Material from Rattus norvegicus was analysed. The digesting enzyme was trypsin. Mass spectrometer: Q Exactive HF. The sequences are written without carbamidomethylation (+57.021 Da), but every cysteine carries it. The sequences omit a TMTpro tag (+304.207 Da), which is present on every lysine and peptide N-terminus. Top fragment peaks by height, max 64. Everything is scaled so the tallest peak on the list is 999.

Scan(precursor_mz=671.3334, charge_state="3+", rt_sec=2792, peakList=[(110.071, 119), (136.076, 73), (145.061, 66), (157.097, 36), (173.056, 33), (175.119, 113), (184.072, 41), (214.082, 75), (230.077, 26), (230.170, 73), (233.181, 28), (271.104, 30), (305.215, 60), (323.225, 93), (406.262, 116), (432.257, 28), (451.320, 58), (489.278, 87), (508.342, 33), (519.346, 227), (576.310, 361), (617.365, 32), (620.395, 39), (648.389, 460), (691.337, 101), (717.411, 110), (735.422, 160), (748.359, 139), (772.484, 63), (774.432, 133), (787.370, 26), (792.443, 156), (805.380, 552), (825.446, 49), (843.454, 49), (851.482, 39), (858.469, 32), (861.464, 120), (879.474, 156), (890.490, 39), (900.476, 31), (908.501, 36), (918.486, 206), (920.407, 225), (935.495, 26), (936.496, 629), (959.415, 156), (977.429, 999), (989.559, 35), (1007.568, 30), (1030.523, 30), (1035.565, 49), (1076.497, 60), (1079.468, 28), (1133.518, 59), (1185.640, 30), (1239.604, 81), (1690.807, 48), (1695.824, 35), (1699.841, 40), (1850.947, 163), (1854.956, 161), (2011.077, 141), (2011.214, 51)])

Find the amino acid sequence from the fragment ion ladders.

Precursor m/z 671.3334, charge 3+, neutral mass 2010.978 Da.

The y series goes from the C-terminus, and its starting value is water plus a proton (19.018):
y1 175.119: +156.101 = R
y 432.257: +257.138 = a gap, perhaps R + T
y 489.278: +57.021 = G
y 576.310: +87.032 = S
y 691.337: +115.027 = D
y 748.359: +57.022 = G
y 805.380: +57.021 = G
y 920.407: +115.027 = D
y 977.429: +57.022 = G
y 1076.497: +99.068 = V
y 1133.518: +57.021 = G
Final y -> MH+: 878.47 = unidentified residues

Stepping through the b ions from the N-terminus, beginning from a proton (1.007):
b1 406.262: +405.255 = T with the terminal +304.21
b2 519.346: +113.084 = L/I
b3 648.389: +129.043 = E
b4 735.422: +87.033 = S
b5 792.443: +57.021 = G
b6 879.474: +87.031 = S
b7 936.496: +57.022 = G
b8 1035.565: +99.069 = V

Together the steps give TLESGSGVGDGGDSG(257.138 Da)R, with each open stretch written as its mass. Read L as L or I.

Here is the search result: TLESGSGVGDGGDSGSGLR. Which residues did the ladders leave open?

257.138 Da is SGL, whose residues add up to 257.138.
Peptide mass: 2010.978 Da (calculated).

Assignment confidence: almost certain
Interpreted peaks:
175.119,y1
432.257,y4
489.278,y5
576.310,y6
691.337,y7
748.359,y8
805.380,y9
920.407,y10
977.429,y11
1076.497,y12
1133.518,y13
406.262,b1
519.346,b2
648.389,b3
735.422,b4
792.443,b5
879.474,b6
936.496,b7
1035.565,b8
787.370,y9-H2O
959.415,y11-H2O
717.411,b4-H2O
774.432,b5-H2O
861.464,b6-H2O
918.486,b7-H2O
620.395,a3
851.482,a6
908.501,a7
1007.568,a8
145.061,internal SG
157.097,internal GV
173.056,internal GD
230.077,internal GDG
305.215,whole tag